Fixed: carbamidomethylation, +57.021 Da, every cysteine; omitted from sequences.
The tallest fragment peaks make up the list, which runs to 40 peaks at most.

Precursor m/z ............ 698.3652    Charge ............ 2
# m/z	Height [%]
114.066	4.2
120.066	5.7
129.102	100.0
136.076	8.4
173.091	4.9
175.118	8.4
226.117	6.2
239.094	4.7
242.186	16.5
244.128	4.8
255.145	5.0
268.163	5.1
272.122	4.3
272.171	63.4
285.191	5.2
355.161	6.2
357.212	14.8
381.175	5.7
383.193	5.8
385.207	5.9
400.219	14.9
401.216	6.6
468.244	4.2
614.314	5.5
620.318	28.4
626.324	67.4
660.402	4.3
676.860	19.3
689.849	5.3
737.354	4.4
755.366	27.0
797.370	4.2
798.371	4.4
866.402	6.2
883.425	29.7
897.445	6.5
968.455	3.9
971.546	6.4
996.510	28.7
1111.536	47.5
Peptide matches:
#1 [+43.0058]-LKDLQEPQEPR | 99%
PTMs: carbamylation on the N-terminus
Precursor error: +0.3 ppm
Precursor neutral mass: 1394.716 Da
Residues the ladder does not order: P7-Q8
Peak assignments: 129.102 -> a1; 175.118 -> y1; 226.117 -> internal PQ; 244.128 -> internal KD; 255.145 -> y2-NH3; 268.163 -> b2-NH3; 272.171 -> y2; 285.191 -> b2; 355.161 -> internal QEP; 357.212 -> internal KDL; 383.193 -> b3-NH3; 400.219 -> b3; 401.216 -> y3; 468.244 -> internal LQEP; 620.318 -> y10++; 626.324 -> y5; 689.849 -> precursor-NH3++; 737.354 -> y6-H2O; 755.366 -> y6; 866.402 -> y7-NH3; 883.425 -> y7; 996.510 -> y8; 1111.536 -> y9

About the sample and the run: The sample under study is from Homo sapiens. Experimental condition: material: urine; clinical group: healthy; extract: protein fraction (ultrafiltration retentate, digested); fraction: fraction 3-5; method: LC-MS/MS, Q Exactive. These are HCD spectra.